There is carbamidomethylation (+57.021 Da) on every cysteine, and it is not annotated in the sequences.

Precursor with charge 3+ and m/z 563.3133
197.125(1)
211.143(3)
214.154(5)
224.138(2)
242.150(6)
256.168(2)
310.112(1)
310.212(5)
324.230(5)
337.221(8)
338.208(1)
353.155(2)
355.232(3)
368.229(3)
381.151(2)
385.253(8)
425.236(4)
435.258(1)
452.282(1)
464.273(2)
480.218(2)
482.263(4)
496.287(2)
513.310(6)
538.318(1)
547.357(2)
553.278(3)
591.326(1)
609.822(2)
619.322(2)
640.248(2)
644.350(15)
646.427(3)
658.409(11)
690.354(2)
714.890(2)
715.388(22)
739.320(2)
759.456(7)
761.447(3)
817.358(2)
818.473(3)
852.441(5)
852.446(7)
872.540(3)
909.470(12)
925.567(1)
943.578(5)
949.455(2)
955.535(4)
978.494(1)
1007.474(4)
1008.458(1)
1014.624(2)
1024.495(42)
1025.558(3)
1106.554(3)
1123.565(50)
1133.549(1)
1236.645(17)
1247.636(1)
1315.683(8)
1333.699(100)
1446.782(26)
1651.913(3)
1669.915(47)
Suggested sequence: QILPIVN[Deamidated]GHAMQPLR
Match confidence: 0.99
PTMs: deamidation on N7
Formula: C75H126N22O20S
Monoisotopic mass: 1686.9239 Da
Precursor error: -3.5 ppm
From protein: Uncharacterized protein (Amuc_0464, B2UNJ0)
Organism: Akkermansia muciniphila
Neutral mass: 1686.918 Da
Fragment annotation:
m/z 211.143: LP internal
m/z 214.154: a2
m/z 224.138: b2-H2O
m/z 242.150: b2
m/z 310.112: N[Deamidated]GH internal
m/z 310.212: PIV internal
m/z 337.221: b3-H2O
m/z 338.208: b3-NH3
m/z 355.232: b3
m/z 368.229: y3-NH3
m/z 381.151: N[Deamidated]GHA internal
m/z 385.253: y3
m/z 425.236: PIVN[Deamidated] internal
m/z 435.258: b4-NH3
m/z 452.282: b4
m/z 496.287: y4-NH3
m/z 513.310: y4
m/z 547.357: b5-H2O
m/z 644.350: y5
m/z 646.427: b6-H2O
m/z 715.388: y6
m/z 761.447: b7-H2O
m/z 818.473: b8-H2O
m/z 852.446: y7
m/z 909.470: y8
m/z 955.535: b9-H2O
m/z 1007.474: y9-NH3
m/z 1024.495: y9
m/z 1123.565: y10
m/z 1236.645: y11
m/z 1333.699: y12
m/z 1446.782: y13

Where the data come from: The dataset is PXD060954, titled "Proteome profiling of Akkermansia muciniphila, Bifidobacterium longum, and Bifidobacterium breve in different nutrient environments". Material from Akkermansia muciniphila ATCC BAA-835 was analysed. The study asks how glycans shape growth and protein expression of Akkermansia muciniphila, Bifidobacterium breve and Bifidobacterium longum in monoculture and pairwise co-culture. Cultures were grown anaerobically for 24 h in BHI base medium alone or with glucose + N-acetylglucosamine, mucin or arabinoxylan, with three biological replicates each, and analysed by label-free proteomics. Recorded for this sample: strain: ATCC BAA-835; treatment: monoculture; medium: BHI base medium; material: cell pellet; time: 24 h. Cleaved with trypsin. Recorded on timsTOF Pro.